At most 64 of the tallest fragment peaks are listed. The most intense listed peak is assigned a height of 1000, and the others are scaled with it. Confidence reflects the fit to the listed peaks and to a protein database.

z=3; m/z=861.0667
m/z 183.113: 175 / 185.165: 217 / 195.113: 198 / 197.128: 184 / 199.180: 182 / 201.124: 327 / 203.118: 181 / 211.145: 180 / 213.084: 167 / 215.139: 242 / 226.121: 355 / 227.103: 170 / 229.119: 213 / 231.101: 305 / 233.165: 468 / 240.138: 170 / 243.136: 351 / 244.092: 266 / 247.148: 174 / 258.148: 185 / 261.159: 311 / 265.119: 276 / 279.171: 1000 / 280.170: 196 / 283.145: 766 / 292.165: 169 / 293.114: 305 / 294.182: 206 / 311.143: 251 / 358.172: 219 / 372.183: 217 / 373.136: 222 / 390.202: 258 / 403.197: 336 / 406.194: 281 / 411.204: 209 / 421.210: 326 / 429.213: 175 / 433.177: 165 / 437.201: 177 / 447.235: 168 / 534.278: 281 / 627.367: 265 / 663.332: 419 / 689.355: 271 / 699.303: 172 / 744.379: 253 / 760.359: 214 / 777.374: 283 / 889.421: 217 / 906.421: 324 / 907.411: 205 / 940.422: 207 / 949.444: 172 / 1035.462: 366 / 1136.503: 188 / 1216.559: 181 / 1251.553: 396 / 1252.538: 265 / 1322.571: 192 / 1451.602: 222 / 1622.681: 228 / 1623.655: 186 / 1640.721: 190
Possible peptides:
* KYELENEETDAEGNKFLEYFI (confidence 0.90)
PTMs: none; Formula: C117H169N25O41; Precursor mass error: -4.8 ppm; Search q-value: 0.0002; Taxon: Mus musculus; Measured neutral mass: 2580.178 Da
Matched peaks: 279.17 -> y2, 663.33 -> b5, 1251.55 -> b10, 1035.46 -> b8, 403.20 -> b3-H2O, 421.21 -> b3, 906.42 -> b7, 261.16 -> y2-H2O, 777.37 -> b6, 406.19 -> internal YEL, 390.20 -> internal FLE, 1622.68 -> b14, 373.14 -> internal ENE, 1451.60 -> b12, 760.36 -> b6-NH3, 940.42 -> b16-H2O 2+, 1322.57 -> b11, 1136.50 -> b9, 1216.56 -> b20-H2O 2+, 949.44 -> b16 2+, 292.17 -> b2, 447.24 -> internal GNKF

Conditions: Derived from Mus musculus. Conditions of this sample: strain: C57BL/6J; material: retina; extract: global proteome (no glycan enrichment). Proteolytic enzyme: trypsin. The measurements used LTQ Orbitrap Velos as the mass spectrometer and HCD for fragmentation.